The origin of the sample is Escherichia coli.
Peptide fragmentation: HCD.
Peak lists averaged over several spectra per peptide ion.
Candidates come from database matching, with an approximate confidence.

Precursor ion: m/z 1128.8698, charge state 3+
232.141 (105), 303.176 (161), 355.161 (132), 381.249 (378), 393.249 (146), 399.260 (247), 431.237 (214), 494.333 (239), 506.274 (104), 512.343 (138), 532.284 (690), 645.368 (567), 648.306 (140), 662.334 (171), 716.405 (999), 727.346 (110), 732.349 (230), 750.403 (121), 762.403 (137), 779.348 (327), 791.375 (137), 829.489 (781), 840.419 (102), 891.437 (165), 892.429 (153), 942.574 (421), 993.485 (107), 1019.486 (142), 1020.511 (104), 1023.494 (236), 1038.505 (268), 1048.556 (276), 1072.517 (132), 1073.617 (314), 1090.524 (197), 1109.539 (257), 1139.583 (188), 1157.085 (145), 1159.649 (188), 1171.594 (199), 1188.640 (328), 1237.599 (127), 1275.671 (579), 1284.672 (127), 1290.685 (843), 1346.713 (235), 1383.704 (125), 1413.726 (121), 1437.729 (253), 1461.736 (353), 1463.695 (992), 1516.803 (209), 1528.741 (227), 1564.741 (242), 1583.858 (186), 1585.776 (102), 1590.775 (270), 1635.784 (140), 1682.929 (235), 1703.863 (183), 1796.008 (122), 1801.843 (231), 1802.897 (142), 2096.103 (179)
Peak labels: 506.274 -> y4; 762.403 -> y7 +NAA; 891.437 -> y8 +E; 1038.505 -> y9 +F; 1109.539 -> y10 +A; 727.346 -> b7; 840.419 -> b8 +L; 1139.583 -> b11 +ADL; 1383.704 -> b13 +PF; 1585.776 -> b15 +MA; 1020.511 -> y9-18; 1801.843 -> b17-18; 892.429 -> y8+i
Top candidate: GAPN(+0.98)C(+57.02)LLLADLPFMAYATPEQ(+0.98)AFENAATVMR
Estimated confidence: 0.90
Modifications: deamidation on N4, carbamidomethylation on C5 and deamidation on Q21
Elemental formula: C150H230N36O47S3
Calculated mass: 3383.5876 Da
Bonds covered: 10 of 30
Protein match: 3-methyl-2-oxobutanoate hydroxymethyltransferase (panB, P31057)
Protein positions: 75-105
Taxon: Escherichia coli
Order not fixed by the main ion series: G1-L7, A9-L11, P12-F13, M14-A15, Y16-Q21, N25-A27, T28-R31